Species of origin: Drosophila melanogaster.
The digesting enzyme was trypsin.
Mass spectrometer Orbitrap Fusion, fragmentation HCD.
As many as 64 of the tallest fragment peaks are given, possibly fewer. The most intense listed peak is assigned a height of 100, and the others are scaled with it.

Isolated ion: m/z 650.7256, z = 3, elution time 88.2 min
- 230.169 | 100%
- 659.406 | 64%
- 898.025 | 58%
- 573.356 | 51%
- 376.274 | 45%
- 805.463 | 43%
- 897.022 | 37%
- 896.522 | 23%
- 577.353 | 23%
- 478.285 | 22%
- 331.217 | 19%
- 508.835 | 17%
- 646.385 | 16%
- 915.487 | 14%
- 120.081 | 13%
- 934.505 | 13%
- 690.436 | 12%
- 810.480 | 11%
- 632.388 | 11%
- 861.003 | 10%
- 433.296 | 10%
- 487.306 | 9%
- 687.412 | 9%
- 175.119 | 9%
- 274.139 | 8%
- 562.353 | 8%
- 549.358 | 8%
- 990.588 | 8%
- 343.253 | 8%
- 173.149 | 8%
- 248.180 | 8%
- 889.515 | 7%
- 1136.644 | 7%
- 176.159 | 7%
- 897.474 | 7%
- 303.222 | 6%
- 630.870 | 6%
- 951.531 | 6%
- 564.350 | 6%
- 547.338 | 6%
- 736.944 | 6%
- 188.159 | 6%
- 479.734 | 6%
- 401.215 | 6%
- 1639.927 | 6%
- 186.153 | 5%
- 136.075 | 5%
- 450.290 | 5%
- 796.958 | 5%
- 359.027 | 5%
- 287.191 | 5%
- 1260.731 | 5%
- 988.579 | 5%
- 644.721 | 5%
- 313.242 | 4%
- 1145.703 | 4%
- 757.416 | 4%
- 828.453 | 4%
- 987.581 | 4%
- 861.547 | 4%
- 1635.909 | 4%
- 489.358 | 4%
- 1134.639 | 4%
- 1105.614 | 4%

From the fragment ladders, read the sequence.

Precursor m/z = 650.7256, charge = 3+, neutral mass = 1949.155 Da.

y series read C-terminus first; origin at water plus a proton (19.018):
y1 376.274: +357.256 = K(+229.16)
y2 562.353: +186.079 = W
y3 659.406: +97.053 = P
y5 1145.703: +486.297 = a gap that could be E + K(+229.16)
y6 1260.731: +115.028 = D
Spacing between the final y ion and MH+: 689.43 = a gap that could be C + K(+229.16), after taking off the terminal +229.16

Reading the b ions from the N-terminus, with a proton (1.007) as the start:
b1 331.217: +330.210 = T with the terminal +229.16
b2 478.285: +147.068 = F
b3 577.353: +99.068 = V
b4 690.436: +113.083 = L/I
b5 805.463: +115.027 = D
b6 934.505: +129.042 = E

Given the precursor mass, the b ion at 934.505 and the y ion at 659.406 break bonds that are 357.26 apart: K(+229.16)

The match is [TMT6plex]-TFVIDEK[TMT6plex]PWK[TMT6plex] (calculated mass 1949.159 Da). Telling L from I takes more than these masses.

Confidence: high, 99%
Identified fragments: 120.081 -> F immonium, 230.169 -> cleaved tag, 303.222 -> a1, 331.217 -> b1, 376.274 -> y1, 450.290 -> a2, 478.285 -> b2, 487.306 -> int. EK[TMT6plex], 508.835 -> y4^2, 549.358 -> a3, 562.353 -> y2, 564.350 -> y5-H2O^2, 573.356 -> y5^2, 577.353 -> b3, 630.870 -> y6^2, 644.721 -> precursor-H2O^3, 646.385 -> b7^2, 659.406 -> y3, 687.412 -> y7^2, 690.436 -> b4, 736.944 -> y8^2, 805.463 -> b5, 810.480 -> y9^2, 934.505 -> b6, 1145.703 -> y5, 1260.731 -> y6